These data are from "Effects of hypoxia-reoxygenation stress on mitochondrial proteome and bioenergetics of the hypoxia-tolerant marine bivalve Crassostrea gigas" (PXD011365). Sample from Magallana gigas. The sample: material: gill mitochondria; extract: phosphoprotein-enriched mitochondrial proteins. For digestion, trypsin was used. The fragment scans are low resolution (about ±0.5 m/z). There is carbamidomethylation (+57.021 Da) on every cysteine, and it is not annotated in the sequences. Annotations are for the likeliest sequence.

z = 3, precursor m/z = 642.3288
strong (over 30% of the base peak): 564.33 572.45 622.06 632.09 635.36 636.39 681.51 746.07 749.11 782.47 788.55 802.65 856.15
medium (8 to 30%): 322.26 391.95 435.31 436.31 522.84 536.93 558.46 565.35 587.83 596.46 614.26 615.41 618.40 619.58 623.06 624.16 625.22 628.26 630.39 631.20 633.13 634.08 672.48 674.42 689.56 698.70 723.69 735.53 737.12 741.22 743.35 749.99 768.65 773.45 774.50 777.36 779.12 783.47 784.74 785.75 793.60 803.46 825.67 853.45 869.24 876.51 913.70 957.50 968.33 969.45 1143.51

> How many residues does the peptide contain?
17 residues in total.

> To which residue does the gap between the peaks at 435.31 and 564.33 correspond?
The interval measures 129.02 and matches glutamate (E), residue mass 129.04.

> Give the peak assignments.
y2+ +FR: 322.26
y3+ +L: 435.31
y4+ +E: 564.33
y5+ +A: 635.36
y6+ +F: 782.47
y6++: 391.95
y7+ +A: 853.45
y12++: 698.70
y13++ +T: 749.11
y15++ +DV: 856.15
y16++ +D: 913.70
b7+: 773.45
b9+ +LA: 957.50
b10++ +D: 536.93
b11+ +A: 1143.51
b11++: 572.45
b13++ +FA: 681.51
b14++ +E: 746.07
b15++ +L: 802.65
y5-NH3+: 618.40
b13-H2O++: 672.48
b15-H2O++: 793.60
y3+ isotope: 436.31
y4+ isotope: 565.35
y5+ isotope: 636.39
y6+ isotope: 783.47

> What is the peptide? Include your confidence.
VDDVTDKLADAFAELFR
Reliability: high, 99%

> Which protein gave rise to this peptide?
MIEAP domain-containing protein (CGI_10019836, K1RLL7), residues 262 to 278.

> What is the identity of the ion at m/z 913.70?
That peak, m/z 913.70, is y16++: the last 16 residues (DDVTDKLADAFAELFR), charge 2+.

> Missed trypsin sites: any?
The sequence shows 1: after K7.